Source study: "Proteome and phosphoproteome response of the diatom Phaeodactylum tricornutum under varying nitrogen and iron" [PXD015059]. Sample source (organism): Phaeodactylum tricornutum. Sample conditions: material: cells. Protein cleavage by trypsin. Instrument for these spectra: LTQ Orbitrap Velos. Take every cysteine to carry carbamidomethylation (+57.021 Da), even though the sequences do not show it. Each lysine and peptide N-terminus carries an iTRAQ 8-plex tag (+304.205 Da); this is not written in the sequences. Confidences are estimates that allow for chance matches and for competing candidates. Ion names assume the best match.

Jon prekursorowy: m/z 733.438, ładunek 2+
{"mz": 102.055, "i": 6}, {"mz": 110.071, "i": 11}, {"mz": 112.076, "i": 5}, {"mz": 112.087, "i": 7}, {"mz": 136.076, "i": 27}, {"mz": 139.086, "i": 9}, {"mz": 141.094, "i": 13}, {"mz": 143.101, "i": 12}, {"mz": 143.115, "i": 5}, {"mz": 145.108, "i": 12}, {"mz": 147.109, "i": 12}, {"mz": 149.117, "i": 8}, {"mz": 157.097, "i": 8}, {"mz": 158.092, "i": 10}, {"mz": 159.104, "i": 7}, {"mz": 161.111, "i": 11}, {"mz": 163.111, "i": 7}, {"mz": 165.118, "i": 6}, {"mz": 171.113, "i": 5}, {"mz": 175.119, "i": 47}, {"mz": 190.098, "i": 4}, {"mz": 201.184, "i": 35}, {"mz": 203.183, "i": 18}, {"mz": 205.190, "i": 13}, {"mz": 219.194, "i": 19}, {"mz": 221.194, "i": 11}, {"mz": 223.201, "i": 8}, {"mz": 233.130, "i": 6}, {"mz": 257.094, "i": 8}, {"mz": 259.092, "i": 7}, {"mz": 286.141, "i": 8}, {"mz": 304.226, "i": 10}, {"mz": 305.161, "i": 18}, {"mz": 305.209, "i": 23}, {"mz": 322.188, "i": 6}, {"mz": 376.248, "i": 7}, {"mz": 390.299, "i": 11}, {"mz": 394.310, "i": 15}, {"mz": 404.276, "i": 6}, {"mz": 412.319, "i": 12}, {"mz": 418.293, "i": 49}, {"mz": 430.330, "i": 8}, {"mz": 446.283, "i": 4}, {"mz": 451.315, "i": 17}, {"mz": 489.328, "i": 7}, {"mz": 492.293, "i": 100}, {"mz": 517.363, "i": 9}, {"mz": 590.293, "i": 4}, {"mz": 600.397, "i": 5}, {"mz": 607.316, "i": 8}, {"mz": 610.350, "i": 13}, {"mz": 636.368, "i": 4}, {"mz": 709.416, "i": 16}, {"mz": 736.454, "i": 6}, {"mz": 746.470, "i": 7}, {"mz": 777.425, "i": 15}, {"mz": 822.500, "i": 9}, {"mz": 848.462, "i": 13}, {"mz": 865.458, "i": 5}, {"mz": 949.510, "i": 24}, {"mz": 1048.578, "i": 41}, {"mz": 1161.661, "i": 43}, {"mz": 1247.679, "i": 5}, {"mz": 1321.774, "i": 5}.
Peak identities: 112.087 [R-NH3 immonium]; 158.092 [y(1)-NH3]; 171.113 [internal GL]; 175.119 [y(1)]; 286.141 [internal GLD]; 305.161 [y(2)-NH3]; 322.188 [y(2)]; 390.299 [a(1)]; 418.293 [b(1)]; 492.293 [y(4)]; 517.363 [b(2)]; 590.293 [y(5)-NH3]; 600.397 [b(3)-H2O]; 607.316 [y(5)]; 746.470 [b(5)]; 777.425 [y(7)]; 848.462 [y(8)]; 949.510 [y(9)]; 1048.578 [y(10)]
Candidates: {"IVTAGLDGLFR": "confident, 99%"}
Mods: only the fixed ones | Share of listed intensity explained: 44% | Backbone bonds with an ion: 9 of 10 | Source protein: U3 small nucleolar RNA-associated protein 15 C-terminal domain-containing protein (PHATRDRAFT_43713, B7FT74) | Residues: 370-380 | Precursor neutral mass: 1464.861 Da | Residues whose order the peaks leave open: G8-L9